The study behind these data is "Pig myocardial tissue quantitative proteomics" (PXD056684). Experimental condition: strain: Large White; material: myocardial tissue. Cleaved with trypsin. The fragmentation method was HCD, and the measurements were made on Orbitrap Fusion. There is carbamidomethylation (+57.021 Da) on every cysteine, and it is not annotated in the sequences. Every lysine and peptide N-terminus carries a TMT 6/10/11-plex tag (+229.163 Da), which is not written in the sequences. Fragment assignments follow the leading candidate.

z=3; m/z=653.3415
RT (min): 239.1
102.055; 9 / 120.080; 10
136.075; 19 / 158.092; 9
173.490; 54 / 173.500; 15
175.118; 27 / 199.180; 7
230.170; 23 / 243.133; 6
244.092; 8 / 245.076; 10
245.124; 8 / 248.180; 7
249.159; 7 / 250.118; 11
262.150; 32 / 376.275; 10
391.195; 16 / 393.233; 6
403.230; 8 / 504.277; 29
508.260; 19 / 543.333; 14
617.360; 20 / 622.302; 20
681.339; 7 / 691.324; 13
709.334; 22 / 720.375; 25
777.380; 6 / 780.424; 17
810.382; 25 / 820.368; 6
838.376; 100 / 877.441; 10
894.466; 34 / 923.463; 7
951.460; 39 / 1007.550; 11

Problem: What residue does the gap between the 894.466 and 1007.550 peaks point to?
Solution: A gap of 113.084 fits leucine or isoleucine (L/I), residue mass 113.084.

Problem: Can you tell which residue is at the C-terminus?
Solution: R, arginine.

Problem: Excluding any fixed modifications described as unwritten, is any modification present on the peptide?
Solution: No, none.

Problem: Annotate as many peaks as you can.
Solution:
175.12  y(1)+
262.15  y(2)+
391.20  y(3)+
504.28  y(4)+
617.36  y(5)+
780.42  y(6)+
894.47  y(7)+
1007.55  y(8)+
393.23  b(1)+
508.26  b(2)+
622.30  b(4)+
709.33  b(5)+
838.38  b(6)+
951.46  b(7)+
158.09  y(1)-NH3+
245.12  y(2)-NH3+
877.44  y(7)-NH3+
691.32  b(5)-H2O+
820.37  b(6)-H2O+
681.34  a(5)+
810.38  a(6)+
923.46  a(7)+
243.13  EI internal
102.06  imm(E)
136.08  imm(Y)
230.17  tag ion

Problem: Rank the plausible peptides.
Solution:
1) YDGGSEIINYILESR: 0.99

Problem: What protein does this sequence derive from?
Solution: Titin (A0A480SN35), residues 11517 to 11531 (other genes whose proteins hold it: 19).